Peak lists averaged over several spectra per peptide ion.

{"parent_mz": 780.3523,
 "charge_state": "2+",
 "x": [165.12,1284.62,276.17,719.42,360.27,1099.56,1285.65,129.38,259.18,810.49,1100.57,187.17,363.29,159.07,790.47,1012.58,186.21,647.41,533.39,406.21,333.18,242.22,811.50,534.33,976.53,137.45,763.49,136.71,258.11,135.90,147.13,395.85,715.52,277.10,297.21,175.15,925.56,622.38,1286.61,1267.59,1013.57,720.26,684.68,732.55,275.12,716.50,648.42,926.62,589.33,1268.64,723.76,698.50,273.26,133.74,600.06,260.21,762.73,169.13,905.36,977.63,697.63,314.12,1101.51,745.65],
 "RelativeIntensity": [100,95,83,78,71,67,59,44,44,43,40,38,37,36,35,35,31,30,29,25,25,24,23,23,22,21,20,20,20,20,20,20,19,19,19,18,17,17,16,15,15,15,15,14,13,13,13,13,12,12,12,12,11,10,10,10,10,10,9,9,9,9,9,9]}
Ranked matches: {"FQGQSSDYNGLSEK": "99%"}
PTMs: none | Molecular formula: C66H98N18O26 | Theoretical neutral mass: 1558.6900 Da | Backbone bonds with an ion: 10 of 13 | Stretches of unproven order: F1-Q2, G10-L11, S12-E13
Fragment matches: 147.13: y1, 258.11: b2-18 or y2-18, 259.18: b2-17 or y2-17, 276.17: b2 or y2, 333.18: b3, 363.29: y3, 533.39: y5, 647.41: y6, 648.42: y6+i, 810.49: y7, 811.50: y7+i, 925.56: y8, 926.62: y8+i, 1012.58: y9, 1013.57: y9+i, 1099.56: y10, 1100.57: y10+i, 1267.59: b12-17 or y12-17, 1284.62: y12, 1285.65: y12+i

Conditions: Sample species: Zea mays. Fragment ions were generated by HCD. Fragment masses are of low resolution, good to about 0.5 m/z.